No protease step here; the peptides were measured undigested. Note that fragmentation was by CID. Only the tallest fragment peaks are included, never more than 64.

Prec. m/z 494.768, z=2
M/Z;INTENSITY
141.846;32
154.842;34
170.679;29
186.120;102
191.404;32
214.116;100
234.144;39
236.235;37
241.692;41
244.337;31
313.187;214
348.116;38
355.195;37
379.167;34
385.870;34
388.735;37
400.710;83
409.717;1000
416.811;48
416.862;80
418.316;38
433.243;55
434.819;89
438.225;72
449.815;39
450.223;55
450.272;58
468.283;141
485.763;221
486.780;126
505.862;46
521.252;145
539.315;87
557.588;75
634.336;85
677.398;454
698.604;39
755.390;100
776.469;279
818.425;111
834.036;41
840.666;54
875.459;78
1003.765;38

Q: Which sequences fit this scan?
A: LGPSLATDKS [near certain, 99%]

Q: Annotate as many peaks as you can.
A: 234.144 y2+ | 355.195 b4+ | 400.710 y8-H2O++ | 409.717 y8++ | 433.243 b9-H2O++ | 438.225 y9++ | 450.223 y4+ | 450.272 b5-H2O+ | 468.283 b5+ | 485.763 p-H2O++ | 521.252 y5+ | 539.315 b6+ | 634.336 y6+ | 755.390 b8+ | 818.425 y8+ | 875.459 y9+

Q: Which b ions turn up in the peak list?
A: b4, b5, b6 and b8.